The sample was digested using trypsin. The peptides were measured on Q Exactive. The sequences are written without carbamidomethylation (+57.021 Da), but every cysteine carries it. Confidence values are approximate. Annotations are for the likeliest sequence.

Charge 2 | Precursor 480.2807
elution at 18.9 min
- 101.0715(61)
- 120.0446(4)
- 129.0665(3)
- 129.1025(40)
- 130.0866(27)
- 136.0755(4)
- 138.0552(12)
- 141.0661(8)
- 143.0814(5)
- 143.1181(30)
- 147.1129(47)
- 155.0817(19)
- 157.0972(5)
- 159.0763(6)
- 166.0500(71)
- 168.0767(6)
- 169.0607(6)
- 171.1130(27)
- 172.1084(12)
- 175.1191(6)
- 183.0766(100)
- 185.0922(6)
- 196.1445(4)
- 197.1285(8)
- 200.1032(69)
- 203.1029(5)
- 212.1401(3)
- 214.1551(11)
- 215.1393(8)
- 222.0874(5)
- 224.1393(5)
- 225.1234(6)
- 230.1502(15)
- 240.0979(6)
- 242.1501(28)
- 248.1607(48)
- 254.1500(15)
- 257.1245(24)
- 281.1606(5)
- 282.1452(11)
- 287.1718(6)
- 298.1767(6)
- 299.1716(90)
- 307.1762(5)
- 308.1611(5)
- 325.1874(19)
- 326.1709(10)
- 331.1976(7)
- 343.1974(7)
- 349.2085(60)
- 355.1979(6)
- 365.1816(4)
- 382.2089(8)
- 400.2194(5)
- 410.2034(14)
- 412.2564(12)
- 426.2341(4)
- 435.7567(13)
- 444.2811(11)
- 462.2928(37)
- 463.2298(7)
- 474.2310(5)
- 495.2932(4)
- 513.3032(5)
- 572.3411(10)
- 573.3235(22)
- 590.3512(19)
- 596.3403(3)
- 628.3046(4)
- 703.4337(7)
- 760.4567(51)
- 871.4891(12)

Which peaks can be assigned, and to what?
- 147.1129: y(1)+
- 248.1607: y(2)+
- 349.2085: y(3)+
- 462.2928: y(4)+
- 590.3512: y(5)+
- 703.4337: y(6)+
- 760.4567: y(7)+
- 200.1032: b(2)+
- 257.1245: b(3)+
- 129.1025: y(1)-H2O+
- 130.0866: y(1)-NH3+
- 230.1502: y(2)-H2O+
- 331.1976: y(3)-H2O+
- 444.2811: y(4)-H2O+
- 572.3411: y(5)-H2O+
- 573.3235: y(5)-NH3+
- 871.4891: y(8)-NH3+
- 435.7567: y(8)-H2O++
- 183.0766: b(2)-NH3+
- 240.0979: b(3)-NH3+
- 172.1084: a(2)+
- 143.1181: int GI-CO
- 171.1130: int GI
- 185.0922: int TT-H2O
- 197.1285: int LT-H2O
- 203.1029: int TT
- 214.1551: int IQ-CO
- 215.1393: int LT
- 242.1501: int IQ
- 299.1716: int QGI
- 325.1874: int QLT-H2O
- 343.1974: int QLT
- 412.2564: int GIQL
- 101.0715: imm. Q

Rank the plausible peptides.
AQGIQLTTK
Conf.: high

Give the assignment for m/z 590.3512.
The signal at m/z 590.3512 is annotated y(5)+: the last 5 residues (QLTTK), charge 1+.

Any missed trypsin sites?
None present.